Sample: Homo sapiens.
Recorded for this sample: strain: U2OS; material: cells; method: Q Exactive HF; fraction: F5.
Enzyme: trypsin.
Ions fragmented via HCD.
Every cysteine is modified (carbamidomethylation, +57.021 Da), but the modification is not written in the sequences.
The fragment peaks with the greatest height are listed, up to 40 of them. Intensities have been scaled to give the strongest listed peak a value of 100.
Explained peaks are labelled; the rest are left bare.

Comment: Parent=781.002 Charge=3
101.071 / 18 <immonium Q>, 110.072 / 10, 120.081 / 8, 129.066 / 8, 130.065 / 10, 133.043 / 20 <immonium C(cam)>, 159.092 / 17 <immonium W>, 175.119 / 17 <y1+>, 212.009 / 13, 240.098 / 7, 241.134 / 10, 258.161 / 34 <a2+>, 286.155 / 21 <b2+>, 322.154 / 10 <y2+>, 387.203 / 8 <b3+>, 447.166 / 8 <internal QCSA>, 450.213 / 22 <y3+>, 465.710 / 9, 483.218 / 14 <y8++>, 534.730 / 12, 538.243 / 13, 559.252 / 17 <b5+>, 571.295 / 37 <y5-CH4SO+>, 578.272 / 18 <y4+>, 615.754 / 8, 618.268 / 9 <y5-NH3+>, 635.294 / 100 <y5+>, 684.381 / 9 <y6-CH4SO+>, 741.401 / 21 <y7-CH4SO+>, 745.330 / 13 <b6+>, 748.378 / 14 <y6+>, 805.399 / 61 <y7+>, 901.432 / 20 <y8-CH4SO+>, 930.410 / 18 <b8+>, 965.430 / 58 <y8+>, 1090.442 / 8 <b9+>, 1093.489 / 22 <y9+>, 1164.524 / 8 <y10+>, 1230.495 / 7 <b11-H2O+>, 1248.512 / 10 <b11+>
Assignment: WVTGDWGQCSAQCGLGQQM[+15.9949]R (prob. 99%)
PTMs: oxidation on M19
Molecular formula: C96H145N31O32S3
Matched intensity: 86%
Bonds covered: 16 of 19
Protein: A disintegrin and metalloproteinase with thrombospondin motifs 6 (ADAMTS6, Q9UKP5)
Location: 1022-1041
Stretches of unproven order: W1-V2, G4-D5, G7-Q8